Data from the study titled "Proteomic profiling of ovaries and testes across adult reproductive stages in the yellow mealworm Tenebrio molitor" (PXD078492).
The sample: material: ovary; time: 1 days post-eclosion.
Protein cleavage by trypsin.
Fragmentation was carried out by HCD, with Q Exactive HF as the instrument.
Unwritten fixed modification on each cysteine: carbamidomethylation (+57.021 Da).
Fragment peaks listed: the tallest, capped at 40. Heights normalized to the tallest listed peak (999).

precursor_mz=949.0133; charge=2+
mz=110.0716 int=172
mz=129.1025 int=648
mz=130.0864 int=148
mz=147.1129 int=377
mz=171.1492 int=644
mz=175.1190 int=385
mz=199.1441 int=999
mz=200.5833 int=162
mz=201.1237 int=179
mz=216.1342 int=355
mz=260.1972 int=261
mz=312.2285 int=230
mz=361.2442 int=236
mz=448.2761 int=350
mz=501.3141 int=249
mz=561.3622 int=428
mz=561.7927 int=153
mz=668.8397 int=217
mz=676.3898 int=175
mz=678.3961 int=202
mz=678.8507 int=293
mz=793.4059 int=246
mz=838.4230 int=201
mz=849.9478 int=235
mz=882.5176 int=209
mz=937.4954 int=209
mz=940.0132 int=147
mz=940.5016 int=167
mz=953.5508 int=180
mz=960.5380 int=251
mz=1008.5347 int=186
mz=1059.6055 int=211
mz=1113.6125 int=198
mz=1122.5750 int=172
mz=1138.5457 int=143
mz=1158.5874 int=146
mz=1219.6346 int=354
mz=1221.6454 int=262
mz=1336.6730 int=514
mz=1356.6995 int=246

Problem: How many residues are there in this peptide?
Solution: Number of residues: 18.

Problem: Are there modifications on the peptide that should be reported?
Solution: Nope.

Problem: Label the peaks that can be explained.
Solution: 147.1129 -> y1+ | 260.1972 -> y2+ | 361.2442 -> y3+ | 448.2761 -> y4+ | 561.3622 -> y5+ | 676.3898 -> y6+ | 960.5380 -> y9+ | 1059.6055 -> y10+ | 1219.6346 -> y11+ | 1356.6995 -> y12+ | 678.8507 -> y12++ | 793.4059 -> y15++ | 849.9478 -> y16++ | 199.1441 -> b2+ | 312.2285 -> b3+ | 678.3961 -> b7+ | 838.4230 -> b8+ | 937.4954 -> b9+ | 1008.5347 -> b10+ | 1122.5750 -> b11+ | 561.7927 -> b11++ | 1221.6454 -> b12+ | 1336.6730 -> b13+ | 668.8397 -> b13++ | 129.1025 -> y1-H2O+ | 130.0864 -> y1-NH3+ | 171.1492 -> a2+ | 940.0132 -> parent-H2O++ | 940.5016 -> parent-NH3++ | 201.1237 -> internal-IS | 110.0716 -> immonium H

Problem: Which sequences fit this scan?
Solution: VVLTGAHCVANVDISTIK
Match confidence: near certain

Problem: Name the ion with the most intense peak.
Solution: The peak at m/z 199.1441 comes from b2+, that is, the first 2 residues (VV), charge 1+.

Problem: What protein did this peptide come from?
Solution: Phenoloxidase-activating factor 2 (GEV33_014637, A0A8J6GXX1), residues 225 to 242; it is shared, with other genes numbering 2.

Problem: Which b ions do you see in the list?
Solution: b2, b3, b7, b8, b9, b10, b11, b12 and b13.